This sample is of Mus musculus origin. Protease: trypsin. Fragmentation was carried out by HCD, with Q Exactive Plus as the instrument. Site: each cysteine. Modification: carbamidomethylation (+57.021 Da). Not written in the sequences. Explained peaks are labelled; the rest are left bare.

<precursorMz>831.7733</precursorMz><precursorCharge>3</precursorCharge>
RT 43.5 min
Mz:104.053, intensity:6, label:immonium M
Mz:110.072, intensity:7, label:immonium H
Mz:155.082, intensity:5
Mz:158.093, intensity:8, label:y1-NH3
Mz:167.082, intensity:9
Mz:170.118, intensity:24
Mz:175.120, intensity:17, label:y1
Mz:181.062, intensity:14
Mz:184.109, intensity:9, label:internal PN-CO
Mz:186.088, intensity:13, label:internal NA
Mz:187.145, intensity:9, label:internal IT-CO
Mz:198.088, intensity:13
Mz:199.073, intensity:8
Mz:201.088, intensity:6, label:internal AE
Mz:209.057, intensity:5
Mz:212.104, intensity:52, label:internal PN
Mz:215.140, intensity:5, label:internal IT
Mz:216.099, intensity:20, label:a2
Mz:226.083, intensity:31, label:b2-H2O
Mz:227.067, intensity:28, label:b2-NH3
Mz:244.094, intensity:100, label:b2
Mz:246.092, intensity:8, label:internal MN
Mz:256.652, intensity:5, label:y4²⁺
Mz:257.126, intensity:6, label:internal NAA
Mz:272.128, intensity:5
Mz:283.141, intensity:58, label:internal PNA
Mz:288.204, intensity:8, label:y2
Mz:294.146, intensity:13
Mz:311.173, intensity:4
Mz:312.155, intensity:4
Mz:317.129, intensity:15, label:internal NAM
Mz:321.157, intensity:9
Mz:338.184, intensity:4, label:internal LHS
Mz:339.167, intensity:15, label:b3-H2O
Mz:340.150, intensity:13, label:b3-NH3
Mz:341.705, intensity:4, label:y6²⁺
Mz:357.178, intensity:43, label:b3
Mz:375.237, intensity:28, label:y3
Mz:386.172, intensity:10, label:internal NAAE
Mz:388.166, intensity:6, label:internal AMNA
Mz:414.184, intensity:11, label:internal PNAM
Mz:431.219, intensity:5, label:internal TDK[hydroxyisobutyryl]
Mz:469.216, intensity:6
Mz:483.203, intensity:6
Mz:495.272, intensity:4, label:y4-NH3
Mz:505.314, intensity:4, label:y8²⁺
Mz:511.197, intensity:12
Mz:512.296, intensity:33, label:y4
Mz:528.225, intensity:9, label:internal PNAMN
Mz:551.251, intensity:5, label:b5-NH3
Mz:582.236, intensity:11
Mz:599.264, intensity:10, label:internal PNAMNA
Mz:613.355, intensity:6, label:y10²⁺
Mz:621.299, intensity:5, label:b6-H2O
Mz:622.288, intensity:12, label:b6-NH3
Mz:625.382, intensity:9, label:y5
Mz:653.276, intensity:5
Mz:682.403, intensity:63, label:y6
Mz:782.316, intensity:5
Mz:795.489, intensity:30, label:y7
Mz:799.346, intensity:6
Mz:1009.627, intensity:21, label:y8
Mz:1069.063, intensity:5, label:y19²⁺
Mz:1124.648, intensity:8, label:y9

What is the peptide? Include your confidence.
1) QDLPNAMNAAEITDK[hydroxyisobutyryl]LGLHSLR [90%]

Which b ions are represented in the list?
b2 and b3.

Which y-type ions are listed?
y1, y2, y3, y4, y5, y6, y7, y8, y9, y10 and y19.